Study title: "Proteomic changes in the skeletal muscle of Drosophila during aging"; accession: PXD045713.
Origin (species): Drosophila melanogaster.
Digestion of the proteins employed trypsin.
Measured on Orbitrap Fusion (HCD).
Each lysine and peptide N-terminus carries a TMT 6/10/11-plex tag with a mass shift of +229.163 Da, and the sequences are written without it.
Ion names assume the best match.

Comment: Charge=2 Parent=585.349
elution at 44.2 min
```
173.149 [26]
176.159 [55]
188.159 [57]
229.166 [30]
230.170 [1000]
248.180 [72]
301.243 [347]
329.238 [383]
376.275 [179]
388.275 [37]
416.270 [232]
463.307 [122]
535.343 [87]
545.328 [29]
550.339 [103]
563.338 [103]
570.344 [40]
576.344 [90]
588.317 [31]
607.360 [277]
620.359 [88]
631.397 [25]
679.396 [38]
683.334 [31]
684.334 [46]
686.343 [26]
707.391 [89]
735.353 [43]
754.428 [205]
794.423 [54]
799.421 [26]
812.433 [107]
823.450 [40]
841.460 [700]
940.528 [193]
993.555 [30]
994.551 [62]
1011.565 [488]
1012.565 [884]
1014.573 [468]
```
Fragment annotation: 376.275 y1 +K, 463.307 y2 +S, 550.339 y3 +S, 607.360 y4 +G, 754.428 y5 +F, 841.460 y6 +S, 329.238 b1 +V, 416.270 b2 +S, 563.338 b3 +F, 620.359 b4 +G, 707.391 b5 +S, 794.423 b6 +S, 823.450 y6-H2O, 545.328 b3-H2O, 301.243 a1, 388.275 a2, 535.343 a3, 679.396 a5, 576.344 precursor-H2O++, 230.170 cleaved tag
Interpretation: VSFGSSK (99%)
Bond coverage: 6 of 6 | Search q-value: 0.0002 | Protein match: Uncharacterized protein, isoform C (Pripl4, Q9VYM7) | Organism: Drosophila melanogaster | Precursor neutral mass: 1168.683 Da | Stretches of unproven order: none